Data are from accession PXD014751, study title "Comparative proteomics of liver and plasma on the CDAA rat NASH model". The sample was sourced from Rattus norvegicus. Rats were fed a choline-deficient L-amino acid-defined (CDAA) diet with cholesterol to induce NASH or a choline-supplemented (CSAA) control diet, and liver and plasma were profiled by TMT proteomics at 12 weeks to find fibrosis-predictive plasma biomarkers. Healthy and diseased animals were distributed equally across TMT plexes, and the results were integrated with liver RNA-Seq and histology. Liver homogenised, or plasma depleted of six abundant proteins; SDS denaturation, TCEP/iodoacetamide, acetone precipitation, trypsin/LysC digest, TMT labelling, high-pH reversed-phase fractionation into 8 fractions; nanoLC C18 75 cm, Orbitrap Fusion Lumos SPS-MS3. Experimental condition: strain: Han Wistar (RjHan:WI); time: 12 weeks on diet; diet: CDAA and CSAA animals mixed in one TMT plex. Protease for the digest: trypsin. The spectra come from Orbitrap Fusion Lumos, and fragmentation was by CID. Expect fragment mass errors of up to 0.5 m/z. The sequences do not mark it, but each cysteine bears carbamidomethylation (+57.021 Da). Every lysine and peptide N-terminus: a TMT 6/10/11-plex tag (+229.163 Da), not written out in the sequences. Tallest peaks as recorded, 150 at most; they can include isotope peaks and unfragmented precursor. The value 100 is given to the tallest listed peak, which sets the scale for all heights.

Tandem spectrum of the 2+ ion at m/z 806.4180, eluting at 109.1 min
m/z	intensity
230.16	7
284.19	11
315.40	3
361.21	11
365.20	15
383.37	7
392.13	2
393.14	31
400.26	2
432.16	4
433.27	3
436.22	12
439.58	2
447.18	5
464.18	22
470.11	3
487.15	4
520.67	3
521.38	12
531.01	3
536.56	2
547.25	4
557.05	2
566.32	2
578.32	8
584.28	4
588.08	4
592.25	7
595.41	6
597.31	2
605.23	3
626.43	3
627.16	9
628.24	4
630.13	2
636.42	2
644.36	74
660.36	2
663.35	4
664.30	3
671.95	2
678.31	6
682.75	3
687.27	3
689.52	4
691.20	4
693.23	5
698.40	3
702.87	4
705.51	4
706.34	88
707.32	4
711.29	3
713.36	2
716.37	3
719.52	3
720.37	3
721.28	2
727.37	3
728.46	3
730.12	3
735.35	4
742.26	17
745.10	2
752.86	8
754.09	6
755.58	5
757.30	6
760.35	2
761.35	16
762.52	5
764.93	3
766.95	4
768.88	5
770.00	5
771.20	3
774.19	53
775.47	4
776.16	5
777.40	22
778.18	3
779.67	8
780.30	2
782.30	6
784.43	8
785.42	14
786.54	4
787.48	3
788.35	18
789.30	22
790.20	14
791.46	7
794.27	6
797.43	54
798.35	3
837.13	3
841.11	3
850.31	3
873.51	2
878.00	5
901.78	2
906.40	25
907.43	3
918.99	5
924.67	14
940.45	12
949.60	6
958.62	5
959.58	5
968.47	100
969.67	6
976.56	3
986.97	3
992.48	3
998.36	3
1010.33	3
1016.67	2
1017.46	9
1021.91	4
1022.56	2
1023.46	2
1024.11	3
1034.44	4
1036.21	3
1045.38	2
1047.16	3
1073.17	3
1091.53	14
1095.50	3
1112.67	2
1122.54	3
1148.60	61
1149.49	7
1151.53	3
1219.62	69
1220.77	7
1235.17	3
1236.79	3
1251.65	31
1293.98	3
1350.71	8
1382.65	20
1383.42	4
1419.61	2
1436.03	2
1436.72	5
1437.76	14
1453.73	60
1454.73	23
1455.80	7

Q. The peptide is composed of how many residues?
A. The peptide has 13 residues.

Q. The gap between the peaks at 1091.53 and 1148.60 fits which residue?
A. Difference 57.07, in line with glycine (G) (residue mass 57.02).

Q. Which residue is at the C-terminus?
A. Arginine, written R.

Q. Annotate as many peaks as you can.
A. 361.21 (y3); 547.25 (y5); 644.36 (y6); 906.40 (y8); 1034.44 (y9); 1091.53 (y10); 1148.60 (y11); 1219.62 (y12); 393.14 (b1); 464.18 (b2); 521.38 (b3); 578.32 (b4); 706.34 (b5); 968.47 (b7); 1122.54 (b9); 1251.65 (b10); 1350.71 (b11); 1437.76 (b12); 789.30 (y7-H2O); 1017.46 (y9-NH3); 788.35 (b6-NH3); 365.20 (a1); 436.22 (a2); 678.31 (a5); 777.40 (a6); 940.45 (a7); 797.43 (p-H2O(2+)); 707.32 (b5 13C); 790.20 (y7-H2O 13C); 907.43 (y8 13C); 969.67 (b7 13C); 1149.49 (y11 13C); 1220.77 (y12 13C)

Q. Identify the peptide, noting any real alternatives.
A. YAGGQVYPGEVSR
How sure: 0.99

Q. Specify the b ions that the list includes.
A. b1, b2, b3, b4, b5, b7, b9, b10, b11 and b12.

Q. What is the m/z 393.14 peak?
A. The signal at m/z 393.14 corresponds to b1, namely the first residue (Y), charge 1+.